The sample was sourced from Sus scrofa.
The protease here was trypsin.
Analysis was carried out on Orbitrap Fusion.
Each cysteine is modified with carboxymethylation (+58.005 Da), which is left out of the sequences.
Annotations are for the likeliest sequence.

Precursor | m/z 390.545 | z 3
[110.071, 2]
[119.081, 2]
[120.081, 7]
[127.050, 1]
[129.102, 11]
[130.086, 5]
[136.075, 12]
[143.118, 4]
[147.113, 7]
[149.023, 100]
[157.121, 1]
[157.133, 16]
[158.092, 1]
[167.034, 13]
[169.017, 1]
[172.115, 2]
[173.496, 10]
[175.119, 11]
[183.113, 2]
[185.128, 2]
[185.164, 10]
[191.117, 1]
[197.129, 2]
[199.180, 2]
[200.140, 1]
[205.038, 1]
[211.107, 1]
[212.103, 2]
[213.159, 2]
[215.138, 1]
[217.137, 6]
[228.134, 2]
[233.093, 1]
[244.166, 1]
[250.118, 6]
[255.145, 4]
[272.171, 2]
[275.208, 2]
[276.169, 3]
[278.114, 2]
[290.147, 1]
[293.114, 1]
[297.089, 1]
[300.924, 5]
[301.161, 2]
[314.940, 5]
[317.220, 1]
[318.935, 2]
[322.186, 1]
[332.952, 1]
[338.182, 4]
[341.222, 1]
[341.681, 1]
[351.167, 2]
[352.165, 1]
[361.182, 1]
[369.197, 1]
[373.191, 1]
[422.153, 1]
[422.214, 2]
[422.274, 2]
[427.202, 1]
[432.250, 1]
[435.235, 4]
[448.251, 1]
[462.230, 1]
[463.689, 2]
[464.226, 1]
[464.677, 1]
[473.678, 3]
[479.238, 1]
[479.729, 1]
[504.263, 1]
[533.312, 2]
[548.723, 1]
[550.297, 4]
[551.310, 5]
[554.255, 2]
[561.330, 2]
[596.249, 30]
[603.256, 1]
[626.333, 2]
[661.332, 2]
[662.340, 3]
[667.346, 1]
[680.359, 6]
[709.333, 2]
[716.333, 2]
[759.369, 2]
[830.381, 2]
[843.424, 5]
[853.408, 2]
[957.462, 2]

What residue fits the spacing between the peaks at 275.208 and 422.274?
Subtraction gives 147.066, which matches the residue mass of phenylalanine (F) (147.068).

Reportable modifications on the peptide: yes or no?
No modification to report.

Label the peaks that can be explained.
{"y1": 147.113, "y2": 275.208, "y3": 422.274, "y4": 551.310, "y5": 680.359, "y6": 843.424, "y6^2": 422.214, "y7": 957.462, "y7^2": 479.238, "b2": 213.159, "y1-H2O": 129.102, "y1-NH3": 130.086, "y4-H2O": 533.312, "y5-H2O": 662.340, "a2": 185.164, "immonium F": 120.081, "immonium Y": 136.075}

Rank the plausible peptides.
VINYEEFKK (99%)